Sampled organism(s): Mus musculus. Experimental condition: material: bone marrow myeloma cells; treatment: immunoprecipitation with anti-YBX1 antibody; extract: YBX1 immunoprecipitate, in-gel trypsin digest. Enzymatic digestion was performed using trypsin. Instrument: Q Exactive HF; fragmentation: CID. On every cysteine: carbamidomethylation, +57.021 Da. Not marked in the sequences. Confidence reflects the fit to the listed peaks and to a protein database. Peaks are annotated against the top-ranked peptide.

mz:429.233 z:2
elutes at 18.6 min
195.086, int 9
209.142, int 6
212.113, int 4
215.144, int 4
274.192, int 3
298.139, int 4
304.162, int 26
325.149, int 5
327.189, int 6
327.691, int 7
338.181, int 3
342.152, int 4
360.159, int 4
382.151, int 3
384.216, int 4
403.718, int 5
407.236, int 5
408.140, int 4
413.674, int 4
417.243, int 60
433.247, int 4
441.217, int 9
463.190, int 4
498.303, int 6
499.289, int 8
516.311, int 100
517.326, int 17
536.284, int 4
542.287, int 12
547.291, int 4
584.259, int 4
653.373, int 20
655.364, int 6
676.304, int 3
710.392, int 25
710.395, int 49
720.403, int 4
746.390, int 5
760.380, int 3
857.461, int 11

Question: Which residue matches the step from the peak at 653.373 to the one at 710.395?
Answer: It works out to 57.022, which fits glycine (G) (residue mass 57.021).

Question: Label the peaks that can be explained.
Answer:
195.086	int(GH)
212.113	b4-H2O++
304.162	y2
327.189	y5++
342.152	b3
407.236	int(GHVL)
417.243	y3
441.217	b4
498.303	y4-H2O
499.289	y4-NH3
516.311	y4
653.373	y5
710.395	y6
857.461	precursor

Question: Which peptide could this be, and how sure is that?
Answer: FGHVLER (confidence 99%)

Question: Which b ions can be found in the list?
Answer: b3 and b4.